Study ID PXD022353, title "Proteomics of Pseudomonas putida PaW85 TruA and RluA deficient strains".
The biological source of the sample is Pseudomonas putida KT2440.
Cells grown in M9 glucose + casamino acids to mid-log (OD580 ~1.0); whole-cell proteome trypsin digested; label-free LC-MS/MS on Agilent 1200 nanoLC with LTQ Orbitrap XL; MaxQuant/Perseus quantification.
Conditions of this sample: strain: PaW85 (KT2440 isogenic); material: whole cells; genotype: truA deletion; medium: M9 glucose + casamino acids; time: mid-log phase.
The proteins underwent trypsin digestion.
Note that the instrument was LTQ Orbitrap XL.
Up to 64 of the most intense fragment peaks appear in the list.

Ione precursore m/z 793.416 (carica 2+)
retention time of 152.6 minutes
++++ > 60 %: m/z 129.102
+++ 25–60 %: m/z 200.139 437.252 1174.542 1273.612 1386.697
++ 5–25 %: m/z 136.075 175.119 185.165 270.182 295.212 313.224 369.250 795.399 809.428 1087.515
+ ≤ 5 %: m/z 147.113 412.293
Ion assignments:
| m/z | ion |
|---|---|
| 147.113 | y1 +K |
| 795.399 | y6 |
| 1087.515 | y8 +YE |
| 1174.542 | y9 +S |
| 1273.612 | y10 +V |
| 1386.697 | y11 +I |
| 200.139 | b2 +AK |
| 313.224 | b3 +I |
| 412.293 | b4 +V |
| 129.102 | y1-H2O |
| 295.212 | b3-H2O |
| 136.075 | imm Y |
Candidate peptides:
1. AKIVSYEWGEYIK 0.85
2. AKIVSYEWGEYLK 0.10
I/L variants: identical fragment masses.
Modifications: none; Intensity explained: 77%; Bonds covered: 6 of 12; Neutral mass: 1584.817 Da; Order not shown by the fragments: A1-K2, Y6-E7, W8-I12